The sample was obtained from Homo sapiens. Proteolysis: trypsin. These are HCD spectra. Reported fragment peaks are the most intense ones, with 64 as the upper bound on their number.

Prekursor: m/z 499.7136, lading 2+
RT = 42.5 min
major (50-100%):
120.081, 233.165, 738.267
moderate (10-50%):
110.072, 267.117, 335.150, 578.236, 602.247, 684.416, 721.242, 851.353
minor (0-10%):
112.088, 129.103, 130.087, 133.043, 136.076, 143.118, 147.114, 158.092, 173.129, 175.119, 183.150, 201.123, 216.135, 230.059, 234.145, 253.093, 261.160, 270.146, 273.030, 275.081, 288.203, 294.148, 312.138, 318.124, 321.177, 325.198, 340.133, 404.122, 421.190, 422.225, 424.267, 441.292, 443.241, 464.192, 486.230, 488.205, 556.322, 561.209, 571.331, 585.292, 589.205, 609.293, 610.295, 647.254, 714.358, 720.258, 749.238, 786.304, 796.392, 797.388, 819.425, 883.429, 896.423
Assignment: FIC[+57.0215]NEC[+57.0215]R
Match confidence: 99%
Mods: carbamidomethylation on C3 and carbamidomethylation on C6 | Elemental formula: C40H63N13O13S2 | Monoisotopic mass: 997.4110 Da | Bond coverage: 6 of 6 | Species: Homo sapiens | Measured neutral mass: 997.413 Da
Fragment annotation:
112.088: immonium R-NH3
120.081: immonium F
133.043: immonium C(cam)
158.092: y1-NH3
175.119: y1
233.165: a2
261.160: b2
275.081: internal-C[+57.0215]N
318.124: y2-NH3
335.150: y2
404.122: internal-C[+57.0215]NE
421.190: b3
464.192: y3
561.209: y4-NH3
578.236: y4
647.254: b5-NH3
720.258: y5-H2O
721.242: y5-NH3
738.267: y5
851.353: y6